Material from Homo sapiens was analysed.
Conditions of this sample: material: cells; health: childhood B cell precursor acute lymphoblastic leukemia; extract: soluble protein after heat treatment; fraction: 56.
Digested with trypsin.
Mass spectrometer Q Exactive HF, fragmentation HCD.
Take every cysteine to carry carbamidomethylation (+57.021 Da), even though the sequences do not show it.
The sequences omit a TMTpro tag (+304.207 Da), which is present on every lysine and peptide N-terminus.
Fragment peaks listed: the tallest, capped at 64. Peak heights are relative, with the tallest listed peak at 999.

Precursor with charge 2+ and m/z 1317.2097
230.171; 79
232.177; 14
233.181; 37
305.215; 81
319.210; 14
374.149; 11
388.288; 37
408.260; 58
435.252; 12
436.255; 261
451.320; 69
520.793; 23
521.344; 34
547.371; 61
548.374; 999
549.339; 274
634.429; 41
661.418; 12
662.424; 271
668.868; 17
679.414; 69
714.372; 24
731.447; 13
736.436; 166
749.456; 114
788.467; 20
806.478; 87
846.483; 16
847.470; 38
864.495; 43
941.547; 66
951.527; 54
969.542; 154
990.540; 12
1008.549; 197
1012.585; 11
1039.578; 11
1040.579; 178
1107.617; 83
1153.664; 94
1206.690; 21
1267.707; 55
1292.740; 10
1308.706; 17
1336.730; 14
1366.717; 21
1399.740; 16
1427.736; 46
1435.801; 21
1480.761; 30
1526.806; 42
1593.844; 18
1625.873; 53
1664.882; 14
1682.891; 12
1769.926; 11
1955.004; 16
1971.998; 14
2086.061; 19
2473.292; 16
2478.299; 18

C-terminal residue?
Residue: lysine (K).

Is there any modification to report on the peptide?
None.

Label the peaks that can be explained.
451.32: y1 +K
548.37: y2 +P
679.41: y3 +M
736.44: y4 +G
864.50: y5 +Q
951.53: y6 +S
1008.55: y7 +G
1107.62: y8 +V
1206.69: y9 +V
1366.72: y10 +C
1480.76: y11 +N
1593.84: y12 +L
1664.88: y13 +A
1972.00: y16 +SGY
436.26: b1 +M
549.34: b2 +L
662.42: b3 +I
749.46: b4 +S
806.48: b5 +G
969.54: b6 +Y
1040.58: b7 +A
1153.66: b8 +L
1267.71: b9 +N
1427.74: b10 +C
1526.81: b11 +V
1625.87: b12 +V
1682.89: b13 +G
1769.93: b14 +S
1955.00: b16 +QG
2086.06: b17 +M
847.47: y5-NH3
990.54: y7-H2O
731.45: b4-H2O
788.47: b5-H2O
408.26: a1
521.34: a2
634.43: a3
941.55: a6
1012.59: a7
1399.74: a10
1308.71: p-NH3²⁺
374.15: internal-NCV
305.22: intact tag

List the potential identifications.
MLISGYALNCVVGSQGMPK
Confidence: 99%